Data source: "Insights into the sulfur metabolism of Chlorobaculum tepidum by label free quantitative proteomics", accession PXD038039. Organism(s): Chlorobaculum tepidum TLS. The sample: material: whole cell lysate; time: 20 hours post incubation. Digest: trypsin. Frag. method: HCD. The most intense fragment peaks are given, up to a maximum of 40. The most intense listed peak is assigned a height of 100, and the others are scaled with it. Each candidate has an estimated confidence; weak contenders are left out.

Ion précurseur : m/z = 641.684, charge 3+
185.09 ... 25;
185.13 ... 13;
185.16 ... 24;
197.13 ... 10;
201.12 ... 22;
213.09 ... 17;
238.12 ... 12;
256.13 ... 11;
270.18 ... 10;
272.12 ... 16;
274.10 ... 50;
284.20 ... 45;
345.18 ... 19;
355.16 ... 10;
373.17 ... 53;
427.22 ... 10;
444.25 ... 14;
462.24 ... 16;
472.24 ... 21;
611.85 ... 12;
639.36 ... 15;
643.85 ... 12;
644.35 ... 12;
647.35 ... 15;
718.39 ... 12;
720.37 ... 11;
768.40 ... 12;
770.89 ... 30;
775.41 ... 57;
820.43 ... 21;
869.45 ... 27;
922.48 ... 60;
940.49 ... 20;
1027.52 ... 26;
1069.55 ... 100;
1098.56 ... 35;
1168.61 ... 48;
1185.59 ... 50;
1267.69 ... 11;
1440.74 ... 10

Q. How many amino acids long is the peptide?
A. Its length is 18 residues.

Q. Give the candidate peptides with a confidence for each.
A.
* LGIVTGDVVFFGAGKWEK	99%

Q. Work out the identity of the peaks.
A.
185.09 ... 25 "?";
185.13 ... 13 "?";
185.16 ... 24 "?";
197.13 ... 10 "?";
201.12 ... 22 "internal-VT";
213.09 ... 17 "?";
238.12 ... 12 "?";
256.13 ... 11 "?";
270.18 ... 10 "internal-GIV";
272.12 ... 16 "internal-GDV";
274.10 ... 50 "internal-TGD";
284.20 ... 45 "b3";
345.18 ... 19 "?";
355.16 ... 10 "?";
373.17 ... 53 "internal-VTGD";
427.22 ... 10 "?";
444.25 ... 14 "?";
462.24 ... 16 "y3";
472.24 ... 21 "?";
611.85 ... 12 "?";
639.36 ... 15 "?";
643.85 ... 12 "?";
644.35 ... 12 "?";
647.35 ... 15 "y5";
718.39 ... 12 "y6";
720.37 ... 11 "y13++";
768.40 ... 12 "?";
770.89 ... 30 "y14++";
775.41 ... 57 "y7";
820.43 ... 21 "y15++";
869.45 ... 27 "?";
922.48 ... 60 "y8";
940.49 ... 20 "?";
1027.52 ... 26 "?";
1069.55 ... 100 "y9";
1098.56 ... 35 "?";
1168.61 ... 48 "y10";
1185.59 ... 50 "?";
1267.69 ... 11 "y11";
1440.74 ... 10 "?"

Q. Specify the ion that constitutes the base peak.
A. The annotation at m/z 1069.55 is y9, which stands for the last 9 residues (FFGAGKWEK), charge 1+.

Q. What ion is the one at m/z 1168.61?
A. That's y10 at m/z 1168.61, in other words the last 10 residues (VFFGAGKWEK), charge 1+.